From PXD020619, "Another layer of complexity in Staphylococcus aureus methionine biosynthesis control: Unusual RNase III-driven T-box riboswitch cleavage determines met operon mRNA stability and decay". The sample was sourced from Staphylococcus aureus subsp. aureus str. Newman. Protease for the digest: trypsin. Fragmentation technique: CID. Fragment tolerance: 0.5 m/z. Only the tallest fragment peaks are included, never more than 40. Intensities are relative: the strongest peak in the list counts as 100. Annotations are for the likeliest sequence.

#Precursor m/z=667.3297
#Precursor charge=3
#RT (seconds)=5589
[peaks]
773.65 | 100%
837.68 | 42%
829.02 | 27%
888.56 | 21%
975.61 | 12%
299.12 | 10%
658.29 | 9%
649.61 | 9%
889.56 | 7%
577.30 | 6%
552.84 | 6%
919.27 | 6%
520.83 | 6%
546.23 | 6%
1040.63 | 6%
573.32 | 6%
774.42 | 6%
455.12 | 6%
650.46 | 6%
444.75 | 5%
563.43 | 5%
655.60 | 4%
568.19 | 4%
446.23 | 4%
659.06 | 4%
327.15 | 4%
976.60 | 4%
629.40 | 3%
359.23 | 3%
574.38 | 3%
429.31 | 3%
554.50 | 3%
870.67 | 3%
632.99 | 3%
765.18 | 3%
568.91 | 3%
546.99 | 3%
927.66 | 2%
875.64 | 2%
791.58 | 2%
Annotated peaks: 299.12 [a_2+], 327.15 [b_2+], 444.75 [y_7++], 455.12 [b_3+], 568.91 [y_9++], 629.40 [y_5+], 632.99 [y_10++], 773.65 [y_13++], 837.68 [y_14++], 888.56 [y_7+], 889.56 [y_7+ 13C], 927.66 [b_15++]
Best hit: YYQPLAQTFQMPTHFK
Estimated confidence: 99%
Alternative assignments: none close
Mods: none; Calculated monoisotopic mass: 1998.9662 Da; Share of listed intensity explained: 56%; Cleavages seen: 7 of 15; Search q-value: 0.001; Source protein: Uncharacterized protein (NWMN_0984, A0A0H3KFR4); Location: 233-248; Precursor neutral mass: 1998.967 Da; Order taken from the database: P4-A6, T8-F9, Q10-M11, P12-F15